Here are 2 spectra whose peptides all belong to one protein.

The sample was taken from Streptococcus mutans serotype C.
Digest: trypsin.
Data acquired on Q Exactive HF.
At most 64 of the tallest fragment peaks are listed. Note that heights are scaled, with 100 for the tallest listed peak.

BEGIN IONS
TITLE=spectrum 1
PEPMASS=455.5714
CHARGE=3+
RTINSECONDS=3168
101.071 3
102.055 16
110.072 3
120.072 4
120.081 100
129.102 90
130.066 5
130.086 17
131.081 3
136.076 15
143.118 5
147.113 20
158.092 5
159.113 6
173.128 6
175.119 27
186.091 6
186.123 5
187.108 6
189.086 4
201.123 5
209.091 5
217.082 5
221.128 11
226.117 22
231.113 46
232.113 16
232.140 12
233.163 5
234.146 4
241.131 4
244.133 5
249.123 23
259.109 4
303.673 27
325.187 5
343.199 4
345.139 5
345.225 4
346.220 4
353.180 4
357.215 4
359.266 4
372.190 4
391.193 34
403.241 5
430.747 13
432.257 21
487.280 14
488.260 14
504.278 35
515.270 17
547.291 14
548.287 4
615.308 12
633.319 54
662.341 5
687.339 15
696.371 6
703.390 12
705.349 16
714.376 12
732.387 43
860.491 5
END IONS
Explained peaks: 175.12 (y1), 391.19 (y3), 504.28 (y4), 860.49 (y7), 430.75 (y7++), 488.26 (y8++), 633.32 (b5), 732.39 (b6), 158.09 (y1-NH3), 244.13 (y4-NH3++), 259.11 (b2-H2O), 372.19 (b3-H2O), 615.31 (b5-H2O), 714.38 (b6-H2O), 102.06 (a1), 249.12 (a2), 173.13 (int LS-CO), 189.09 (int SE-CO), 201.12 (int LS), 217.08 (int SE), 343.20 (int DKV), 357.22 (int LDK), 120.08 (F immonium)
Possible sequences:
#1 EFLDKVELSER (confidence 99%)

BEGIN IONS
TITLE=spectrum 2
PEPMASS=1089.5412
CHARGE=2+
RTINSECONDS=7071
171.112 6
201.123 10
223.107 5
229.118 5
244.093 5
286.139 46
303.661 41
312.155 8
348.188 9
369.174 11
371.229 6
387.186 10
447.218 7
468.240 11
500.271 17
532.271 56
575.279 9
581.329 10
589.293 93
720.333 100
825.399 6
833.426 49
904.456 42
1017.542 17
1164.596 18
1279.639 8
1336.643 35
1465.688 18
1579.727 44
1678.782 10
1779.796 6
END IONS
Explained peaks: 348.19 (y4), 532.27 (y6), 589.29 (y7), 720.33 (y8), 833.43 (y9), 904.46 (y10), 1017.54 (y11), 1164.60 (y12), 1279.64 (y13), 1336.64 (y14), 1465.69 (y15), 1579.73 (y16), 1678.78 (y17), 171.11 (b2), 286.14 (b3), 500.27 (b5), 581.33 (b6-H2O), 825.40 (b8-NH3), 201.12 (int TV), 229.12 (int ID), 244.09 (int NE)
Possible sequences:
#1 GIDLTVNEGDFLAIMGPSGSGK (confidence 99%)

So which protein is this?
ABC transporter ATP-binding protein (IGS65_003820, A0AAX1K4E5).

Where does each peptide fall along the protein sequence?
GIDLTVNEGDFLAIMGPSGSGK (29-50), EFLDKVELSER (130-140).

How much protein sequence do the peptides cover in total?
The peptides include 33 of the 235 residues of the protein (14%).